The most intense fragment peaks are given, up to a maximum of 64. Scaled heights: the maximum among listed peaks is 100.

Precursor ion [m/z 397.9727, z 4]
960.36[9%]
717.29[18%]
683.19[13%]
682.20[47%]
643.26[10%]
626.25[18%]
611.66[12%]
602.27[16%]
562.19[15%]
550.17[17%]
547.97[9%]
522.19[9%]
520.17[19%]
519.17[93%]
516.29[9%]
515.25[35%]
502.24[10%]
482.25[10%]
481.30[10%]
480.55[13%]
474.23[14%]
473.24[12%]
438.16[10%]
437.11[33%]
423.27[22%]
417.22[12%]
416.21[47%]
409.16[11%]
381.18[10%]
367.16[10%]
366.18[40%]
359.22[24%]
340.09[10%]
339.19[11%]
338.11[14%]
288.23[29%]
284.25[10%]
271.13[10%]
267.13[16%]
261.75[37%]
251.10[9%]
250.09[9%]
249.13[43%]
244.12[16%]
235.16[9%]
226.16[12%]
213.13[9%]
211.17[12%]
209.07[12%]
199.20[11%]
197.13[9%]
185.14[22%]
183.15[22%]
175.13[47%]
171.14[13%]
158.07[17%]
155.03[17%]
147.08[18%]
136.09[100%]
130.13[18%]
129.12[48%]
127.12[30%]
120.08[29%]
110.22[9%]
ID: GPLVVYDKDEGLRK [0.99]
Elemental formula: C71H117N19O22
Explained intensity: 34%
Cleavages seen: 10 of 13
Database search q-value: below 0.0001
Neutral mass: 1587.862 Da
Residues the ladder does not order: G1-P2, L3-V4, L12-R13
Assigned peaks:
960.36[9%] <y8>
717.29[18%] <y6>
683.19[13%] <none>
682.20[47%] <none>
643.26[10%] <none>
626.25[18%] <none>
611.66[12%] <y10++>
602.27[16%] <y5>
562.19[15%] <y9++>
550.17[17%] <none>
547.97[9%] <none>
522.19[9%] <none>
520.17[19%] <none>
519.17[93%] <none>
516.29[9%] <none>
515.25[35%] <none>
502.24[10%] <none>
482.25[10%] <none>
481.30[10%] <none>
480.55[13%] <y8++>
474.23[14%] <none>
473.24[12%] <y4>
438.16[10%] <none>
437.11[33%] <b8++>
423.27[22%] <y7++>
417.22[12%] <y3 iso1>
416.21[47%] <y3>
409.16[11%] <none>
381.18[10%] <none>
367.16[10%] <none>
366.18[40%] <none>
359.22[24%] <y6++>
340.09[10%] <none>
339.19[11%] <none>
338.11[14%] <none>
288.23[29%] <none>
284.25[10%] <none>
271.13[10%] <none>
267.13[16%] <none>
261.75[37%] <none>
251.10[9%] <none>
250.09[9%] <none>
249.13[43%] <none>
244.12[16%] <none>
235.16[9%] <none>
226.16[12%] <none>
213.13[9%] <none>
211.17[12%] <none>
209.07[12%] <none>
199.20[11%] <none>
197.13[9%] <none>
185.14[22%] <none>
183.15[22%] <none>
175.13[47%] <none>
171.14[13%] <none>
158.07[17%] <none>
155.03[17%] <b2>
147.08[18%] <y1>
136.09[100%] <imm. Y>
130.13[18%] <none>
129.12[48%] <y1-H2O>
127.12[30%] <a2>
120.08[29%] <none>
110.22[9%] <none>

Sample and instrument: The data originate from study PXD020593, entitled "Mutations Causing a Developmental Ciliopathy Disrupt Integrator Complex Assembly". The study's record names Drosophila melanogaster and Homo sapiens. Sample details: strain: S2. Proteins were proteolysed with trypsin. Acquisition instrument: Orbitrap Fusion. Fragment tolerance: 0.5 m/z.